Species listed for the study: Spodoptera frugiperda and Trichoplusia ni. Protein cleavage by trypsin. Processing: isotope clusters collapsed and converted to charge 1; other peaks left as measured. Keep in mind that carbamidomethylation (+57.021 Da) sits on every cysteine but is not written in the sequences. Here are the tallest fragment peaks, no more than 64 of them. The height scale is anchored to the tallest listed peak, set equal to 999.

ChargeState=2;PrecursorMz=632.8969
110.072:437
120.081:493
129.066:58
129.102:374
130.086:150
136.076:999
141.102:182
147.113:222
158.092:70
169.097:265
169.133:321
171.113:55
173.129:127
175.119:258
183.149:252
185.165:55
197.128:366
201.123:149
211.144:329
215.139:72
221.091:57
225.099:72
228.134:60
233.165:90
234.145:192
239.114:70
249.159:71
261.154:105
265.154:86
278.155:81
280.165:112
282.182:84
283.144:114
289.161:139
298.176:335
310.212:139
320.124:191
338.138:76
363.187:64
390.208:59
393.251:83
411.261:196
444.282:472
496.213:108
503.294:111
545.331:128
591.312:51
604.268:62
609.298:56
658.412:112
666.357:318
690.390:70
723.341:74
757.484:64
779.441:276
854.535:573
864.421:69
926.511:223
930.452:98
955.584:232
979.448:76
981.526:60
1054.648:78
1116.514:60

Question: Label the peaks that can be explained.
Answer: 147.113 = y1; 234.145 = y2; 444.282 = y4; 545.331 = y5; 658.412 = y6; 757.484 = y7; 854.535 = y8; 955.584 = y9; 1054.648 = y10; 211.144 = b2; 310.212 = b3; 411.261 = b4; 129.102 = y1-H2O; 130.086 = y1-NH3; 393.251 = b4-H2O; 183.149 = a2; 280.165 = internal PVT-H2O; 298.176 = internal PVT

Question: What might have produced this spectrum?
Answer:
1) LPVTPVLTPISK, confident, 99%

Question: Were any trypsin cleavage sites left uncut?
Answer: No site was missed.

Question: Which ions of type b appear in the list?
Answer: b2, b3 and b4.